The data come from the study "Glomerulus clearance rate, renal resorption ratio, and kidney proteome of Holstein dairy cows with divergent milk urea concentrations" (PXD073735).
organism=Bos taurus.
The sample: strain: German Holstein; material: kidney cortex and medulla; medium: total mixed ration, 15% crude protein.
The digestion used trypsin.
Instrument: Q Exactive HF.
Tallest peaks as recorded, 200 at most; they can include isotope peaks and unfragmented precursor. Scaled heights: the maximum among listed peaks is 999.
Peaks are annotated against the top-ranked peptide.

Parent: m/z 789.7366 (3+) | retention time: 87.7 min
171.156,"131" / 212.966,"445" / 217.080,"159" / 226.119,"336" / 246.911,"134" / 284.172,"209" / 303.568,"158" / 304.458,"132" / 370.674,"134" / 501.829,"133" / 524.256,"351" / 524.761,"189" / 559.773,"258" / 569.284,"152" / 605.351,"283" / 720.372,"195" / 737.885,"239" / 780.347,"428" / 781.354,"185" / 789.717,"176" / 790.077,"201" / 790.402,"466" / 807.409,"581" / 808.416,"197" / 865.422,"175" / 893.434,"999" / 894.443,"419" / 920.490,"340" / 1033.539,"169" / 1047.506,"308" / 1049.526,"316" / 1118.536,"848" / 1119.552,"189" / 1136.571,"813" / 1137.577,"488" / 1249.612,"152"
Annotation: 284.172 y2; 605.351 y5; 720.372 y6; 807.409 y7; 920.490 y8; 1049.526 y9; 1136.571 y10; 737.885 y14²⁺; 780.347 b7; 893.434 b8; 1047.506 b10; 524.256 b10²⁺; 1118.536 b11; 559.773 b11²⁺; 217.080 int SE; 226.119 int PGA; 524.761 b10²⁺ 13C; 781.354 b7 13C; 808.416 y7 13C; 894.443 b8 13C; 1137.577 y10 13C
Match: AVEHLDDLPGALSELSDLHAHK
Probability correct: 99%
Modified residues: none; Elemental formula: C103H163N29O35; Calculated monoisotopic mass: 2366.1866 Da; Mass error: +0.6 ppm; Explained intensity: 73%; Bonds covered: 11 of 21